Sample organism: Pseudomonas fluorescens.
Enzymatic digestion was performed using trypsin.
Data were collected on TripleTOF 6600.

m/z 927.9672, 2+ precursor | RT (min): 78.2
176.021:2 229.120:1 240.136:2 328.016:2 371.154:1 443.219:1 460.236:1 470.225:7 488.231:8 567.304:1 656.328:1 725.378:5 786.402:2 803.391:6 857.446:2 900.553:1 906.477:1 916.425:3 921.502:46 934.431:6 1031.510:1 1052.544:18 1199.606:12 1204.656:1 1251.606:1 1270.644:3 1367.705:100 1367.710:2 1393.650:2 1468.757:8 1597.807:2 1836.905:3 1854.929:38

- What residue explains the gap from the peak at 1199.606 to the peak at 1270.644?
  Spacing 71.038 -> alanine (A), residue mass 71.037.

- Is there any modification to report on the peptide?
  Nope.

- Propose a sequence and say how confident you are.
  #1 GTVETPAFMPVGTYGTVK [confident]

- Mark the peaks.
  229.12 VE internal, 240.14 b3-H2O+, 460.24 a5+, 470.23 b5-H2O+, 488.23 b5+, 567.30 y5+, 656.33 b7+, 725.38 y7+, 803.39 b8+, 916.43 b9-H2O+, 921.50 y9+, 934.43 b9+, 1052.54 y10+, 1199.61 y11+, 1270.64 y12+, 1367.71 y13+, 1468.76 y14+, 1597.81 y15+, 1854.93 p+

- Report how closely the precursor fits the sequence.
  -1.9 ppm, based on a calculated m/z of 927.9689.

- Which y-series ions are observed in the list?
  y5, y7, y9, y10, y11, y12, y13, y14 and y15.

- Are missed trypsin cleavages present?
  Missed cleavages: none.